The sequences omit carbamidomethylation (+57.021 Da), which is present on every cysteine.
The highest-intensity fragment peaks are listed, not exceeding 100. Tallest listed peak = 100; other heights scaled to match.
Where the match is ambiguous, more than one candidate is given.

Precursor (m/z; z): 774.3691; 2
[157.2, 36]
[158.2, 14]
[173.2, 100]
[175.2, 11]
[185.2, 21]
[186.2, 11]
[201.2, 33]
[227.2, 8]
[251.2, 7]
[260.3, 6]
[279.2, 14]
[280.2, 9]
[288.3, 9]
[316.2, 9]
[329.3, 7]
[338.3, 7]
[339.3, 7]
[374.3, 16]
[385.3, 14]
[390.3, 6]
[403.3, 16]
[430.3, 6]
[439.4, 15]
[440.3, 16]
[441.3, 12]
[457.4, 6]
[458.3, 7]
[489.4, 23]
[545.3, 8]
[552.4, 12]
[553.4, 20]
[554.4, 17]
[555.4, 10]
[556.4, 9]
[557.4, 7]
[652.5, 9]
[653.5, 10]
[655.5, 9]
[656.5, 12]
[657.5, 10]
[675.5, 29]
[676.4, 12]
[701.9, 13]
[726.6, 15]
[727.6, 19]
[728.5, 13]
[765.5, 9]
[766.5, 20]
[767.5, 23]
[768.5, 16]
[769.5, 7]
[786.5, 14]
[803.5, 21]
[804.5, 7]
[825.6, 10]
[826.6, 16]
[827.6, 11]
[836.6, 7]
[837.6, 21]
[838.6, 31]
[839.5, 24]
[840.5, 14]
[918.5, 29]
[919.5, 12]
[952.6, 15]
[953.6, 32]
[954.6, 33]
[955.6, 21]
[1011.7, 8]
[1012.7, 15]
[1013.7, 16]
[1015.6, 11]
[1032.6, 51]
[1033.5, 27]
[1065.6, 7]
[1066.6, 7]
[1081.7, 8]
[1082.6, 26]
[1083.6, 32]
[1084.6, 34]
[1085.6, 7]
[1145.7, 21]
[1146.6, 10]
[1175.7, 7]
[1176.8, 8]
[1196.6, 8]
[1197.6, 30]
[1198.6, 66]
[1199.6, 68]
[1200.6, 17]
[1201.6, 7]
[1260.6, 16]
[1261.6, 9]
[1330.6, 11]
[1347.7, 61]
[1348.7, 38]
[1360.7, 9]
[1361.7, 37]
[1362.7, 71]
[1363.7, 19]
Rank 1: SISDLNDQWDNIK
Probability correct: 99%
Other candidates: none
PTMs: none
Formula: C66H102N18O25
Order taken from the database: S1-I2, N11-K13
Peaks accounted for:
173.2: a(2)
201.2: b(2)
288.3: b(3)
374.3: y(3)
385.3: b(4)-18
403.3: b(4)
489.4: y(4)
675.5: y(5)
676.4: y(5) isotope
765.5: p-18(2+)
786.5: y(6)-17
803.5: y(6)
804.5: y(6) isotope
918.5: y(7)
919.5: y(7) isotope
1015.6: y(8)-17
1032.6: y(8)
1033.5: y(8) isotope
1145.7: y(9)
1146.6: y(9) isotope
1260.6: y(10)
1261.6: y(10) isotope
1330.6: y(11)-17
1347.7: y(11)
1348.7: y(11) isotope

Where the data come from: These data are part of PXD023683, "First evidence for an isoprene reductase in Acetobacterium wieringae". Conditions of this sample: organism: enrichment culture (Acetobacterium wieringae and Comamonas sp.); material: cells; medium: H2/bicarbonate minimal medium; treatment: isoprene; time: 10 days. Digestion enzyme: trypsin. How were the spectra acquired? On Orbitrap Fusion Lumos, using HCD. Fragment tolerance: 0.5 m/z.